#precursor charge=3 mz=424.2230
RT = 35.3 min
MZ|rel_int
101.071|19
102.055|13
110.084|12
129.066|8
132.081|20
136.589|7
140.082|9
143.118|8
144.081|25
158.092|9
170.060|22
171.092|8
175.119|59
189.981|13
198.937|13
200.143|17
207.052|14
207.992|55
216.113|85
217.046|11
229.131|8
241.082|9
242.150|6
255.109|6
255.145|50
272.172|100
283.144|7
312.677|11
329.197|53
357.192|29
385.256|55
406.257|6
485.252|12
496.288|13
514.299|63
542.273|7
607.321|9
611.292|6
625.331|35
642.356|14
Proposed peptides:
1) [Carbamidomethyl]-WLQGSQELPR | likely, 75%
Identified fragments: 272.172 (y2), 216.113 (a1), 514.299 (y4), 175.119 (y1), 385.256 (y3), 329.197 (a2), 255.145 (y2-NH3), 625.331 (y5-NH3), 357.192 (b2), 101.071 (Imm-Q), 642.356 (y5), 496.288 (y4-H2O), 102.055 (Imm-E), 485.252 (b3), 312.677 (y5-H2O++), 158.092 (y1-NH3), 542.273 (b4), 136.589 (y2++), 242.150 (int LQ), 611.292 (b5-H2O)

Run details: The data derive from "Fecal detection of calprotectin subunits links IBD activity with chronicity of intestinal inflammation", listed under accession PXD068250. In terms of species, the sample is from Homo sapiens. The peptides result from digestion with trypsin. MS2 spectra: HCD, acquired on Orbitrap Eclipse.